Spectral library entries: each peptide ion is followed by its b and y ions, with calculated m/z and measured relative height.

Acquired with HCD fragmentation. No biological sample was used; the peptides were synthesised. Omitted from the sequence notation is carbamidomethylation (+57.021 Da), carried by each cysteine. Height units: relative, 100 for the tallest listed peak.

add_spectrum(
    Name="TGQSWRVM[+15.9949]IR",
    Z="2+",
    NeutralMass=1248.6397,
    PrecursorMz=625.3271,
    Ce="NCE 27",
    peaks=[(159.076, 15, "b2"), (175.119, 100, "y1"), (287.135, 21, "b3"), (288.203, 49, "y2"), (438.747, 14, "y6²⁺"), (481.729, 13, "b8²⁺"), (534.307, 19, "y4"), (538.271, 10, "b9²⁺"), (574.803, 16, "y9²⁺"), (716.347, 14, "b6"), (815.416, 10, "b7"), (962.451, 13, "b8"), (1075.535, 38, "b9")]
)

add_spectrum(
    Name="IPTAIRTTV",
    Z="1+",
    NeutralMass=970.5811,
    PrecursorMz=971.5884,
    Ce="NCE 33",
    peaks=[(211.144, 14, "b2"), (312.192, 20, "b3"), (320.182, 6, "y3"), (383.229, 100, "b4"), (476.283, 20, "y4"), (496.313, 36, "b5"), (589.367, 12, "y5"), (652.414, 81, "b6"), (660.404, 20, "y6"), (753.462, 18, "b7"), (761.452, 7, "y7"), (854.509, 22, "b8"), (858.504, 14, "y8")]
)

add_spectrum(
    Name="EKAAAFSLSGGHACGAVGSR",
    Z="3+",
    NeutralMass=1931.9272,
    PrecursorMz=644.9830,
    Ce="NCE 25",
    peaks=[(175.119, 2, "y1"), (258.145, 10, "b2"), (262.151, 1, "y2"), (319.172, 6, "y3"), (329.182, 19, "b3"), (389.187, 1, "y8²⁺"), (400.219, 8, "b4"), (418.241, 3, "y4"), (453.240, 10, "b9²⁺"), (457.717, 5, "y9²⁺"), (471.256, 6, "b5"), (486.227, 2, "y10²⁺"), (489.278, 2, "y5"), (514.738, 7, "y11²⁺"), (546.299, 6, "y6"), (558.254, 16, "y12²⁺"), (578.791, 4, "b12²⁺"), (614.309, 3, "b13²⁺"), (614.796, 13, "y13²⁺"), (618.325, 3, "b6"), (658.312, 49, "y14²⁺"), (694.325, 3, "b14²⁺"), (705.357, 2, "b7"), (706.330, 13, "y7"), (722.836, 2, "b15²⁺"), (731.846, 65, "y15²⁺"), (758.354, 3, "b16²⁺"), (767.365, 55, "y16²⁺"), (777.367, 15, "y8"), (802.884, 55, "y17²⁺"), (807.888, 1, "b17²⁺"), (818.441, 1, "b8"), (838.402, 100, "y18²⁺"), (879.915, 1, "b19²⁺"), (902.450, 1, "y19²⁺"), (905.473, 1, "b9"), (914.426, 3, "y9"), (971.448, 3, "y10"), (1019.516, 1, "b11"), (1028.469, 6, "y11"), (1115.501, 8, "y12"), (1228.585, 1, "y13"), (1315.617, 2, "y14")]
)

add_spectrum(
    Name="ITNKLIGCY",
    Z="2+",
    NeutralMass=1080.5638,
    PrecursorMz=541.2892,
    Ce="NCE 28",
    peaks=[(182.081, 72, "y1"), (215.139, 73, "b2"), (329.182, 4, "b3"), (342.112, 47, "y2"), (342.226, 1, "b6²⁺"), (370.737, 1, "b7²⁺"), (399.133, 48, "y3"), (434.223, 1, "y7²⁺"), (450.752, 7, "b8²⁺"), (457.277, 31, "b4"), (484.747, 8, "y8²⁺"), (512.217, 18, "y4"), (570.361, 59, "b5"), (625.301, 11, "y5"), (683.445, 57, "b6"), (740.466, 19, "b7"), (753.396, 16, "y6"), (867.439, 100, "y7"), (900.497, 24, "b8"), (968.487, 88, "y8")]
)

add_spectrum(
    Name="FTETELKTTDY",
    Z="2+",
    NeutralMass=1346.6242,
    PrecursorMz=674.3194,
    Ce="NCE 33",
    peaks=[(182.081, 86, "y1"), (249.123, 100, "b2"), (297.108, 62, "y2"), (378.166, 13, "b3"), (398.156, 8, "y3"), (479.214, 8, "b4"), (485.740, 1, "y8²⁺"), (499.203, 10, "y4"), (583.782, 2, "b10²⁺"), (608.256, 6, "b5"), (627.298, 66, "y5"), (721.340, 3, "b6"), (740.383, 40, "y6"), (849.435, 1, "b7"), (869.425, 19, "y7"), (950.483, 4, "b8"), (970.473, 31, "y8"), (1051.531, 2, "b9"), (1099.515, 21, "y9"), (1166.558, 7, "b10"), (1200.563, 9, "y10")]
)

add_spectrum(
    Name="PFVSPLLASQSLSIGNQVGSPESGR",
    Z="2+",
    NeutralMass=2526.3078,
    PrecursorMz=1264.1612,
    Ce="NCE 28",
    peaks=[(175.119, 9, "y1"), (232.140, 12, "y2"), (245.128, 56, "b2"), (319.172, 30, "y3"), (344.197, 42, "b3"), (431.229, 59, "b4"), (448.215, 3, "y4"), (528.282, 10, "b5"), (545.268, 99, "y5"), (632.300, 22, "y6"), (641.366, 30, "b6"), (689.321, 93, "y7"), (754.450, 47, "b7"), (788.390, 30, "y8"), (825.487, 45, "b8"), (851.921, 1, "y17²⁺"), (887.440, 1, "y18²⁺"), (912.519, 13, "b9"), (916.448, 15, "y9"), (1030.491, 16, "y10"), (1040.578, 23, "b10"), (1049.050, 31, "y21²⁺"), (1087.513, 100, "y11"), (1092.566, 7, "y22²⁺"), (1127.609, 10, "b11"), (1142.101, 2, "y23²⁺"), (1200.597, 30, "y12"), (1240.694, 14, "b12"), (1287.629, 60, "y13"), (1327.726, 9, "b13"), (1400.713, 22, "y14"), (1440.810, 7, "b14"), (1487.745, 34, "y15"), (1497.831, 2, "b15"), (1611.874, 2, "b16"), (1615.803, 12, "y16"), (1702.835, 35, "y17"), (1739.933, 2, "b17"), (1773.873, 29, "y18"), (1839.001, 4, "b18"), (1886.957, 8, "y19"), (1983.055, 2, "b20")]
)

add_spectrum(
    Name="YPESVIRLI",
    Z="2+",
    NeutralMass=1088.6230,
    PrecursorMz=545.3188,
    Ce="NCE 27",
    peaks=[(132.102, 1, "y1"), (245.186, 1, "y2"), (261.123, 11, "b2"), (390.166, 7, "b3"), (401.287, 5, "y3"), (415.261, 1, "y7²⁺"), (423.229, 3, "b7²⁺"), (463.787, 100, "y8²⁺"), (477.198, 2, "b4"), (479.771, 3, "b8²⁺"), (514.371, 11, "y4"), (576.266, 1, "b5"), (613.440, 7, "y5"), (689.350, 1, "b6"), (700.472, 31, "y6"), (829.514, 35, "y7"), (845.452, 1, "b7"), (926.567, 14, "y8"), (958.536, 1, "b8")]
)